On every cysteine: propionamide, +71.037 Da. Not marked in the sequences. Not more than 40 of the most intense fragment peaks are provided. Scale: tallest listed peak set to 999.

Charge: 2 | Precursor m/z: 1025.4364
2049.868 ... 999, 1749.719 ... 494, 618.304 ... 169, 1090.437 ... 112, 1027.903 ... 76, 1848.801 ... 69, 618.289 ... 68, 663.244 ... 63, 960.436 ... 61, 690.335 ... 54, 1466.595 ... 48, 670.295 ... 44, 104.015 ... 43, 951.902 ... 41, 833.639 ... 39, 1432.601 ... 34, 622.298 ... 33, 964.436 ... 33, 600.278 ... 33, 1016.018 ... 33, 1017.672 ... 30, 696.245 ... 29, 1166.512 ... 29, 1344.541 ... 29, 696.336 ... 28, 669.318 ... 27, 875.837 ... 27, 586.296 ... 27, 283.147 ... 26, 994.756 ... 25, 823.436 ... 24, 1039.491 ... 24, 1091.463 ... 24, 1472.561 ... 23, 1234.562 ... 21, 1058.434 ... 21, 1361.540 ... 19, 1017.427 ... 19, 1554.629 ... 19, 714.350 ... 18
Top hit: NSVPTSQCSDPCAPNEMK
Reliability: 90%
Competing matches: none in contention
Chemical formula: C81H132N24O32S3
Intensity explained: 65%
Cleavages seen: 6 of 17
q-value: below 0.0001
From protein: Metabotropic glutamate receptor 3 (GRM3, Q14832)
Residues: 502-519
Organism: Homo sapiens
Order not fixed by the main ion series: N1-S2, P4-Q7, C8-D10, P11-C12, P14-K18
Fragment assignments: precursor 2049.868 | y15 1749.719 | b10 1090.437 | y16 1848.801 | y5 618.289 | y8 960.436 | b13 1432.601 | y5-H2O 600.278 | b12-NH3 1344.541 | b7-H2O 696.336 | y9-NH3 1058.434 | b12 1361.540 | b7 714.350

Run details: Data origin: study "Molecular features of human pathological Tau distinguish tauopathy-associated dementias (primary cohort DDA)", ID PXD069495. The sample comes from Homo sapiens. Conditions of this sample: material: cerebral cortex; clinical group: Alzheimer disease; extract: sarkosyl-insoluble fraction. Proteins were subjected to digestion with trypsin. Measured on timsTOF Pro.